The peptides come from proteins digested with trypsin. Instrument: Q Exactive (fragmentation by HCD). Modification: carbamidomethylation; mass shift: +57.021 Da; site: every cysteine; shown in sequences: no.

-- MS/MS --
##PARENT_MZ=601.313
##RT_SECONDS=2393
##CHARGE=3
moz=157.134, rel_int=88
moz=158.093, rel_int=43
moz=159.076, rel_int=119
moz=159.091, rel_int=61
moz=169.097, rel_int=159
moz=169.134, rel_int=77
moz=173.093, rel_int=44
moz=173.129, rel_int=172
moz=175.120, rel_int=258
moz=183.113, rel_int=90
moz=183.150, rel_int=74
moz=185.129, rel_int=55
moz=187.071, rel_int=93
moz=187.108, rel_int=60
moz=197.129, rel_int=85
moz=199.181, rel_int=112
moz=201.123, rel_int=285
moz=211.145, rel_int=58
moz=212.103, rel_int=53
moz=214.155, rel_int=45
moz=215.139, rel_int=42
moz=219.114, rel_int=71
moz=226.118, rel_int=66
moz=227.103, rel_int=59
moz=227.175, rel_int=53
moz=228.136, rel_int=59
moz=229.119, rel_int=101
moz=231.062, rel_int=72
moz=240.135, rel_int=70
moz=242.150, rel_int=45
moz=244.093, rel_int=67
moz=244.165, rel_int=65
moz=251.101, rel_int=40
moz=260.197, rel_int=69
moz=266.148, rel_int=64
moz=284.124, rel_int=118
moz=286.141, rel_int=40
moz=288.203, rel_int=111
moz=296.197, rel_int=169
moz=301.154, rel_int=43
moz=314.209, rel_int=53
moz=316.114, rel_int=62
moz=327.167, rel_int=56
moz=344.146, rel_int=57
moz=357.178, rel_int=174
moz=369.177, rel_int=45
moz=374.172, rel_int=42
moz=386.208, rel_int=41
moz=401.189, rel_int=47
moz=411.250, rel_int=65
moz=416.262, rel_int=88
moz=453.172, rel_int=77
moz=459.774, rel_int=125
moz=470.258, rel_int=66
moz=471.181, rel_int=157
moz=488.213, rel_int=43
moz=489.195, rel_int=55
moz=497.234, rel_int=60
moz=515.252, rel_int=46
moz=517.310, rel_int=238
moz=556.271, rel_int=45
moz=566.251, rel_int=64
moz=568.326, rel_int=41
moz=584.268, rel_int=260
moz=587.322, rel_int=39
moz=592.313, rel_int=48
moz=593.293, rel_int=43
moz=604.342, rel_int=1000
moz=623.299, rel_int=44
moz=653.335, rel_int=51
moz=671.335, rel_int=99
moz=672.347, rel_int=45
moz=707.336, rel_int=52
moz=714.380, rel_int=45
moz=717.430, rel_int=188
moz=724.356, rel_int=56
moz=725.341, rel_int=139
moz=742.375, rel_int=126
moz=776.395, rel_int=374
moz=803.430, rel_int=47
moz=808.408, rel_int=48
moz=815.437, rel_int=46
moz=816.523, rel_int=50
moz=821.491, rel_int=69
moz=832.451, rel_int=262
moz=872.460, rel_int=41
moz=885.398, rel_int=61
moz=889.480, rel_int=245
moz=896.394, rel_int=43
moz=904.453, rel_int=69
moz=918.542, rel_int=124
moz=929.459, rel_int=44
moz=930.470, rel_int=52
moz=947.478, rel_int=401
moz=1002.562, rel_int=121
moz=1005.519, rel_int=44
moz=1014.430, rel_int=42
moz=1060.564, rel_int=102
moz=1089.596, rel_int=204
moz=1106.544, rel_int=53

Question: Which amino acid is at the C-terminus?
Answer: Arginine (R)

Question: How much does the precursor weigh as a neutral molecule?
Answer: From (m/z − 1.00728) × 3 we get 1800.917 Da.

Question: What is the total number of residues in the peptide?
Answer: Length: 16 residues.

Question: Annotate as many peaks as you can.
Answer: 175.120 (y1) | 288.203 (y2) | 416.262 (y3) | 517.310 (y4) | 604.342 (y5) | 717.430 (y6) | 832.451 (y7) | 947.478 (y8) | 1060.564 (y9) | 229.119 (b2) | 357.178 (b3) | 470.258 (b4) | 671.335 (b6) | 742.375 (b7) | 158.093 (y1-NH3) | 587.322 (y5-NH3) | 714.380 (y13-H2O++) | 724.356 (b7-H2O) | 725.341 (b7-NH3) | 201.123 (a2) | 157.134 (AI-CO internal) | 159.076 (SA internal) | 185.129 (AI internal) | 214.155 (QL-CO internal) | 228.136 (LN internal) | 231.062 (DD internal) | 242.150 (QL internal) | 244.093 (DQ internal) | 344.146 (IDD internal)

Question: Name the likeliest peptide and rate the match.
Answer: IDQLNSAIDDISTQLR (high)

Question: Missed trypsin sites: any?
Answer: No site was missed.

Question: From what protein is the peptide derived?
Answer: Uncharacterized protein LOC104234463 (LOC104234463, A0A1U7X650, Nicotiana sylvestris), residues 133 to 148 (other genes whose proteins hold it: 2).

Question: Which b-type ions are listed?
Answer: b2, b3, b4, b6 and b7.

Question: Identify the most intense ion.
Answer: The identity of the m/z 604.342 peak is y5: the last 5 residues (STQLR), charge 1+.